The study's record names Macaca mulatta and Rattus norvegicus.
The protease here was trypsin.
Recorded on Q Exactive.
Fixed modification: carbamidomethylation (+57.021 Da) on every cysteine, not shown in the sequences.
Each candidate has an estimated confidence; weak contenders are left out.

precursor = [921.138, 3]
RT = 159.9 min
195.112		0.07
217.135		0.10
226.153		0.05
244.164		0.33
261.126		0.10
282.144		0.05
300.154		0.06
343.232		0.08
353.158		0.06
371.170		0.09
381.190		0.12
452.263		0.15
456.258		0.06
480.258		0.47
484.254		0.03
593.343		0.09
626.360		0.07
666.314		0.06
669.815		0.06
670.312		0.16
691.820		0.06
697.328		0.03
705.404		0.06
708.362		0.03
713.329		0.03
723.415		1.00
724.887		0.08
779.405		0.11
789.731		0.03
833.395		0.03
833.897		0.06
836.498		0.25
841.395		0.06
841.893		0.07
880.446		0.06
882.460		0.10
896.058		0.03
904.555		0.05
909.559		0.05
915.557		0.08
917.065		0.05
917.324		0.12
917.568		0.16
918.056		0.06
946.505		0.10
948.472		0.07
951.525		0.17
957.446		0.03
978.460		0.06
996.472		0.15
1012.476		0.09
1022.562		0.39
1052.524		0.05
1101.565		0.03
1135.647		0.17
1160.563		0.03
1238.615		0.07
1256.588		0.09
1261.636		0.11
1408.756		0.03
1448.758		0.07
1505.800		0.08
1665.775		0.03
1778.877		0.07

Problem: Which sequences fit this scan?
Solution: LM[Oxidation]PPMKNEPTTPSWLADIPPWVPK [0.90] / LMPPM[Oxidation]KNEPTTPSWLADIPPWVPK [0.05]
Localization is not certain.

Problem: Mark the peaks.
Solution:
| m/z | ion |
|---|---|
| 195.11 | int PP |
| 226.15 | y(2)-H2O+ |
| 244.16 | y(2)+ |
| 261.13 | b(2)+ |
| 282.14 | int PTT-H2O |
| 300.15 | int PTT |
| 343.23 | y(3)+ |
| 353.16 | int PSW-H2O |
| 371.17 | int PSW |
| 381.19 | int PPW |
| 480.26 | int PPWV |
| 484.25 | int PSWL |
| 626.36 | y(5)+ |
| 670.31 | int PTTPSW |
| 697.33 | int PPMKNE |
| 723.42 | y(6)+ |
| 836.50 | y(7)+ |
| 951.53 | y(8)+ |
| 957.45 | b(8)+ |
| 1022.56 | y(9)+ |
| 1135.65 | y(10)+ |
| 1256.59 | b(11)+ |
| 1408.76 | y(12)+ |
| 1505.80 | y(13)+ |

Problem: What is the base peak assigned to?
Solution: mz=723.415; ion=y(6)+; description=the last 6 residues (PPWVPK), charge 1+

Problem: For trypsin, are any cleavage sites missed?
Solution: The sequence shows 1: after K6.

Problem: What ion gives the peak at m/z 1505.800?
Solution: m/z 1505.800 is assigned as y(13)+, that is, the last 13 residues (PSWLADIPPWVPK), charge 1+.

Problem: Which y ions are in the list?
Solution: y2, y3, y5, y6, y7, y8, y9, y10, y12 and y13.